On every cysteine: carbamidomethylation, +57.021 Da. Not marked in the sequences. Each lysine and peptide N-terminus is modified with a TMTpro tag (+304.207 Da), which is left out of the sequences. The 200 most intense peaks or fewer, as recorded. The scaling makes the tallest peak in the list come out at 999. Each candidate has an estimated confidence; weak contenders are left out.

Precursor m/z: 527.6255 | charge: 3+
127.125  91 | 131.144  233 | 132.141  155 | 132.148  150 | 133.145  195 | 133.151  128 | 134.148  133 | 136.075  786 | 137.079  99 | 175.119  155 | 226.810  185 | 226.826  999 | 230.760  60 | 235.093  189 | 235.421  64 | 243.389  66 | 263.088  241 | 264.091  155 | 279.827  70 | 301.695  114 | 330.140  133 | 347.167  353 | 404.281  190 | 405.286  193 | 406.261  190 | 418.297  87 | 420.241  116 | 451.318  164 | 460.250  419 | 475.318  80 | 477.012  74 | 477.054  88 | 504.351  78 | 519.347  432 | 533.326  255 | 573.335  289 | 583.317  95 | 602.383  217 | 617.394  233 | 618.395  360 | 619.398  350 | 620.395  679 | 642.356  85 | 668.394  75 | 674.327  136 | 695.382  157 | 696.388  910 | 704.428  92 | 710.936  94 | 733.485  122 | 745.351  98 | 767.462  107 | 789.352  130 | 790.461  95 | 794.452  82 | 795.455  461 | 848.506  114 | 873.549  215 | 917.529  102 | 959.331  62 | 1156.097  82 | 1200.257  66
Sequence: TLTLDCLIGDR
How sure: 99%
Alternatives: none found
Modified residues: only the fixed ones; Calculated mass: 1579.8564 Da; Error: -1.1 ppm; Share of listed intensity explained: 32%; Backbone bonds with an ion: 8 of 10; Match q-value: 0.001; From protein: PilZ domain-containing protein (Bd3737, Q6MH26); Protein positions: 64-74; Taxon: Bdellovibrio bacteriovorus; Precursor neutral mass: 1579.855 Da; Residues whose order the peaks leave open: L4-D5, G9-D10
Ions assigned: 127.125 -> reporter ion, 131.144 -> reporter ion, 132.141 -> reporter ion, 132.148 -> reporter ion, 133.145 -> reporter ion, 133.151 -> reporter ion, 134.148 -> reporter ion, 175.119 -> y1, 330.140 -> y3-NH3, 347.167 -> y3, 406.261 -> b1, 460.250 -> y4, 519.347 -> b2, 573.335 -> y5, 602.383 -> b3-H2O, 620.395 -> b3, 848.506 -> b5

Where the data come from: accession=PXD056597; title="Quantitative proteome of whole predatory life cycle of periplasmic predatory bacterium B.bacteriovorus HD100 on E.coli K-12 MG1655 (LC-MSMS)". Species of origin: Bdellovibrio bacteriovorus HD100. Sample conditions: strain: HD100 and K-12 MG1655; material: cell pellet; genotype: wild type; medium: Ca/HEPES buffer. The peptides result from digestion with trypsin. Spectrometer: Orbitrap Fusion Lumos.